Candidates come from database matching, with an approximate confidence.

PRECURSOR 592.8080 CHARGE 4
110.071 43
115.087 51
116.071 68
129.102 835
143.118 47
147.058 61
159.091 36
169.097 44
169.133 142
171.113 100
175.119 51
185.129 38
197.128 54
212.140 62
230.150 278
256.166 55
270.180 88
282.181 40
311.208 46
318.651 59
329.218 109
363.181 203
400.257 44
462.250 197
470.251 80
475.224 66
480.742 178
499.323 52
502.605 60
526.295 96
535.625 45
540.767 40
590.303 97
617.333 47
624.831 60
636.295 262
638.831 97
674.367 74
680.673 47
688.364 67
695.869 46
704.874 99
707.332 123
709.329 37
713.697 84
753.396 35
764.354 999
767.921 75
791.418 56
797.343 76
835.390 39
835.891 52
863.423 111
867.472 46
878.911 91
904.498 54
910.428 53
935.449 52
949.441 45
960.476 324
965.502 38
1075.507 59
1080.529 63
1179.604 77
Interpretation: VAVISHDDKVDPVGACVGM[Oxidation]RGAR
Probability correct: 0.90
Chemical formula: C98H166N32O32S2 | Share of listed intensity explained: 11% | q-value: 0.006 | Species: Akkermansia muciniphila
Fragment ions: 175.12 y1, 171.11 b2, 270.18 b3, 965.50 b9, 1179.60 b11, 590.30 b11 2+, 638.83 b12 2+, 688.36 b13 2+, 1075.51 y11-NH3, 143.12 a2, 110.07 Imm-H

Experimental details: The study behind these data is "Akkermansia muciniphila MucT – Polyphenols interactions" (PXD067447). This one is from Akkermansia muciniphila ATCC BAA-835. Sample details: strain: MucT (ATCC BAA-835); material: cells; medium: basal medium; treatment: vehicle control; time: 21 h. Proteolytic enzyme: trypsin. Measured on Orbitrap Exploris 480 (HCD).